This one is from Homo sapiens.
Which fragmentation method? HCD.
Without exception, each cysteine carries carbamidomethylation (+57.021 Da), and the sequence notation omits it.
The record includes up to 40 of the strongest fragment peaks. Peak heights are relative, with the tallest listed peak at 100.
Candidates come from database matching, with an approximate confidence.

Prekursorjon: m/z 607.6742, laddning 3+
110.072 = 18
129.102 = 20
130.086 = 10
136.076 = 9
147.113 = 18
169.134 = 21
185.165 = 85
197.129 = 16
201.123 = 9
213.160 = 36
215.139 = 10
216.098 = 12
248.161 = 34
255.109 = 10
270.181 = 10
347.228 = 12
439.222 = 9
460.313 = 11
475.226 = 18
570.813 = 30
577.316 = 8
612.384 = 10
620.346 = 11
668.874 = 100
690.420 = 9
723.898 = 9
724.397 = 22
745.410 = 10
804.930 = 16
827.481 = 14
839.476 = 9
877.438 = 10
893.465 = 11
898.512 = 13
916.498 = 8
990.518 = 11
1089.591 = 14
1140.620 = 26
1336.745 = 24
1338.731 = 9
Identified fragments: 147.11 y1 +K, 248.16 y2 +T, 347.23 y3 +V, 460.31 y4 +L, 690.42 y6 +MV, 827.48 y7 +H, 898.51 y8 +A, 1140.62 y11 +GGQ, 570.81 y11^2, 620.35 y12^2 +V, 1336.75 y13 +P, 668.87 y13^2, 804.93 y16^2 +GSQ, 213.16 b2 +VL, 270.18 b3 +G, 129.10 y1-18, 130.09 y1-17, 723.90 y14-18^2, 724.40 y14-17^2, 185.17 a2, 169.13 internal-PV-28, 197.13 internal-PV, 201.12 internal-VT, 216.10 internal-SQ, 110.07 imm H
Best match: VLGSQPVGGQAHMVLVTK [0.99]
Mods: none
Error: +1.6 ppm
Species: Homo sapiens
Neutral mass: 1820.001 Da